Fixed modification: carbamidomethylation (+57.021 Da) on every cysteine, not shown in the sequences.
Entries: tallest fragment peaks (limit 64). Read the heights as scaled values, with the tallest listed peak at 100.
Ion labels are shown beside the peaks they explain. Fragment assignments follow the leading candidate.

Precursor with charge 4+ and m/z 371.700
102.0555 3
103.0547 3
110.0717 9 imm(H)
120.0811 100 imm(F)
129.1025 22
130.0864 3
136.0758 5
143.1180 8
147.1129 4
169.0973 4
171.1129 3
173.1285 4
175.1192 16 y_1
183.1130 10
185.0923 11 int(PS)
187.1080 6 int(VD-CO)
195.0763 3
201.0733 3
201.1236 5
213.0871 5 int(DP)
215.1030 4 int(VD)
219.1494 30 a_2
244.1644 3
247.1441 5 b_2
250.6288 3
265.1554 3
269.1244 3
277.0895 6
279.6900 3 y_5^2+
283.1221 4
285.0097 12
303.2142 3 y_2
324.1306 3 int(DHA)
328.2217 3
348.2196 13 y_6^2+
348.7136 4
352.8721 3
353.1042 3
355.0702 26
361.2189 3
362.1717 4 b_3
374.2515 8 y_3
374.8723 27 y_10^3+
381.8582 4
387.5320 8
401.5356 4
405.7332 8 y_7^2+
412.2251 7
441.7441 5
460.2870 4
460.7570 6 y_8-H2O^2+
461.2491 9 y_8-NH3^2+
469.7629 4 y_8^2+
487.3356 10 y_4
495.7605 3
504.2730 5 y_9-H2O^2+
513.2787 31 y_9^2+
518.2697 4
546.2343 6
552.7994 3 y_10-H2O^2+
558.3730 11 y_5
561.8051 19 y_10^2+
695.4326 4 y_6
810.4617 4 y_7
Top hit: FVDPSQDHALAKR
Confidence in the match: probable, 90%
Modifications: none
Elemental formula: C65H102N20O20
Calculated monoisotopic mass: 1482.7579 Da
Matched intensity: 65%
Taxon: Homo sapiens
Neutral mass: 1482.771 Da
Order not fixed by the main ion series: F1-V2

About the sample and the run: The sample comes from Homo sapiens. The sample: strain: K562; material: cytoplasmic fraction; extract: total protein; method: nanoLC-MS/MS Q Exactive Plus, data-dependent. Proteins were digested with trypsin. Tandem mass spectra were obtained by HCD.